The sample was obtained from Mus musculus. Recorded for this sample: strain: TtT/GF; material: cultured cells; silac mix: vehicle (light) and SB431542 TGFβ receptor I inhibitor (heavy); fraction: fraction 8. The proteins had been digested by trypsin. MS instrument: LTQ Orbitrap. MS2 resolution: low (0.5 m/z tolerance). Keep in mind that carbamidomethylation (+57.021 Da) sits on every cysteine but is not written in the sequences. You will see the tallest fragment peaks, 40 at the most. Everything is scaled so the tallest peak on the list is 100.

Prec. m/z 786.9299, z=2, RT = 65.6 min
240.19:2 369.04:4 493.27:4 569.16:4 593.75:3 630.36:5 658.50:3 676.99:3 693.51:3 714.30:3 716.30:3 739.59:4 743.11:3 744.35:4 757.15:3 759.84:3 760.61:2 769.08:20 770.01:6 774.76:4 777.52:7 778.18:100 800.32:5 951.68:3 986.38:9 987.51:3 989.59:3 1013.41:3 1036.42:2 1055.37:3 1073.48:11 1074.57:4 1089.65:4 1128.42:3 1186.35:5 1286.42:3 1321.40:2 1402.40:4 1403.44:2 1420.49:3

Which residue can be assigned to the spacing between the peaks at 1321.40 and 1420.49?
The separation is 99.09, consistent with valine (V) at residue mass 99.07.

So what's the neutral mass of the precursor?
Neutral mass: 1571.845 Da; formula: (m/z − 1.00728) × 2.

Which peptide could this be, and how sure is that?
EQELSWGLHQIVK(+6)
Posterior probability: 0.99

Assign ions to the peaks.
b_3-H2O: 369.04
y_4: 493.27
b_5-H2O: 569.16
y_10^2: 593.75
y_5: 630.36
y_11^2: 658.50
precursor-H2O^2: 778.18
y_7: 800.32
y_8: 986.38
y_8 13C: 987.51
y_9-H2O: 1055.37
y_9: 1073.48
y_9 13C: 1074.57
b_11: 1321.40
b_12-H2O: 1402.40
b_12: 1420.49

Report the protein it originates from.
N-terminal kinase-like protein (Scyl1, Q9EQC5), residues 114 to 126.